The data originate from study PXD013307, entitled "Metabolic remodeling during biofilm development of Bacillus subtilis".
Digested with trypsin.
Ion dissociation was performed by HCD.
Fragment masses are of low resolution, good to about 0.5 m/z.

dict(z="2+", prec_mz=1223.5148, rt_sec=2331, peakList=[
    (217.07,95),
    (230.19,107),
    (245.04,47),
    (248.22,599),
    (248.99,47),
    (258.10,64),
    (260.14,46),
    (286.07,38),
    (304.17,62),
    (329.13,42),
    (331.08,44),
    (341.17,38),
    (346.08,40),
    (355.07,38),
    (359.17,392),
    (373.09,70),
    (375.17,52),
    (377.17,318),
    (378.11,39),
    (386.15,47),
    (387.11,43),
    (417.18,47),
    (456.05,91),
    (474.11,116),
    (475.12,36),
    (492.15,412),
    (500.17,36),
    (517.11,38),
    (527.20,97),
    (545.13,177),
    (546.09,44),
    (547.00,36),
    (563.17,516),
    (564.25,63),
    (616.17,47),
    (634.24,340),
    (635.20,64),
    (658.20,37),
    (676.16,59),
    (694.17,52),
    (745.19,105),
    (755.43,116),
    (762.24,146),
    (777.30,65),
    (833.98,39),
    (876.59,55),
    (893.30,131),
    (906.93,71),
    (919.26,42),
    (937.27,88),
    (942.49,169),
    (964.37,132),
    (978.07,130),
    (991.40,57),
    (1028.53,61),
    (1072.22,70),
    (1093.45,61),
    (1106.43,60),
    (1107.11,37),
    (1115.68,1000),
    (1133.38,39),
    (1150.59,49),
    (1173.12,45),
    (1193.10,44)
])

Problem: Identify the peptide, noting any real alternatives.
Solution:
  TDSSTAMQDMREEAMQAADETK (prob. 0.99)

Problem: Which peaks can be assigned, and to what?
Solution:
248.22 → y2
377.17 → y3
634.24 → y6
762.24 → y7
893.30 → y8
964.37 → y9
1093.45 → y10
755.43 → y13++
1028.53 → y18++
1115.68 → y20++
217.07 → b2
304.17 → b3
694.17 → b7
937.27 → b9
359.17 → y3-H2O
616.17 → y6-H2O
745.19 → y7-NH3
286.07 → b3-H2O
373.09 → b4-H2O
545.13 → b6-H2O
676.16 → b7-H2O
919.26 → b9-H2O
474.11 → b5-H2O or y4-H2O
492.15 → y4 or b5
563.17 → y5 or b6
942.49 → y16++ or b17++
978.07 → y17++ or b18++
378.11 → y3 M+1
546.09 → b6-H2O M+1
635.20 → y6 M+1

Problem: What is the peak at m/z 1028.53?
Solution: The ion y18++ accounts for m/z 1028.53: the last 18 residues (TAMQDMREEAMQAADETK), charge 2+.